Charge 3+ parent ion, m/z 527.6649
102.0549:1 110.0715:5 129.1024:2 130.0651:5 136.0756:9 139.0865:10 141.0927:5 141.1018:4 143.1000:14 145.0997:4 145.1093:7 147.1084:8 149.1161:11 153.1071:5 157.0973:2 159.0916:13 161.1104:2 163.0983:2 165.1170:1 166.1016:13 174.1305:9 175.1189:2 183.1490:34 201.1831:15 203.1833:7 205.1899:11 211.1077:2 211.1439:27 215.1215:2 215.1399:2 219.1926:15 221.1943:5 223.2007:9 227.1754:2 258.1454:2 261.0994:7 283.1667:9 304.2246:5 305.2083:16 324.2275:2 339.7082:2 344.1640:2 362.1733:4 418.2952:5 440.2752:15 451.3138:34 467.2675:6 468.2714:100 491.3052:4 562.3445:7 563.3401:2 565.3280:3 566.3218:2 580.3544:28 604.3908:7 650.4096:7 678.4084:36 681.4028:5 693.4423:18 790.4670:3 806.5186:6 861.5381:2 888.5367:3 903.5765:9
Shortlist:
1. [+304.2054]-YPLPLIEK[+304.2054] (confidence 99%)
Monoisotopic mass: 1579.9799 Da; Explained intensity: 58%; Bond coverage: 7 of 7; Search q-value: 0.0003; Neutral mass: 1579.973 Da
Fragment assignments: 451.3138 (y1+), 580.3544 (y2+), 693.4423 (y3+), 806.5186 (y4+), 903.5765 (y5+), 468.2714 (b1+), 565.3280 (b2+), 678.4084 (b3+), 888.5367 (b5+), 562.3445 (y2-H2O+), 563.3401 (y2-NH3+), 440.2752 (a1+), 650.4096 (a3+), 183.1490 (PL-CO internal), 211.1439 (PL internal), 227.1754 (LI internal), 324.2275 (LPL internal), 102.0549 (imm E), 136.0756 (imm Y), 305.2083 (tag ion)

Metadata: The digest was prepared with trypsin. The instrument was Q Exactive.